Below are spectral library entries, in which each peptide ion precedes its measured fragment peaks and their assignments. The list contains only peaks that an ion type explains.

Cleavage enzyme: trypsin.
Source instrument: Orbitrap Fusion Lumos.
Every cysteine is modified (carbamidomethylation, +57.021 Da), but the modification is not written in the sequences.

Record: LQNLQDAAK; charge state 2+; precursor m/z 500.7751
101.071 9 imm(Q)
129.102 13 y1-H2O
130.086 6 y1-NH3
147.112 13 y1
200.139 8 y2-H2O
218.149 8 y2
225.123 19 b2-NH3
228.134 5 int NL
242.150 35 b2
258.108 13 int DAA
271.175 36 y3-H2O
289.189 19 y3
339.163 10 b3-NH3
356.191 10 b3
404.213 22 y4
471.218 6 int NLQD
515.245 13 y5-NH3
532.271 23 y5
645.358 22 y6
742.375 17 y7-NH3
759.397 100 y7
869.446 20 y8-H2O
870.429 36 y8-NH3
887.457 14 y8
Certainty: high

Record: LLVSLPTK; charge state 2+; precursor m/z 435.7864
129.102 3 y1-H2O
130.086 2 y1-NH3
147.113 9 y1
171.113 3 int PT-CO
183.149 1 int LP-CO
185.165 4 int LV-CO
187.107 2 int VS
199.108 8 int PT
199.180 65 a2
211.144 1 int LP
213.160 2 int LV
227.175 23 b2
230.149 2 y2-H2O
248.160 9 y2
282.180 7 int LVS-H2O
300.190 4 int LVS
312.191 1 int LPT
327.202 10 y3-H2O
345.212 100 y3
395.264 1 b4-H2O
440.284 2 y4-H2O
458.297 12 y4
527.317 1 y5-H2O
545.329 24 y5
644.397 57 y6
757.477 17 y7
Certainty: high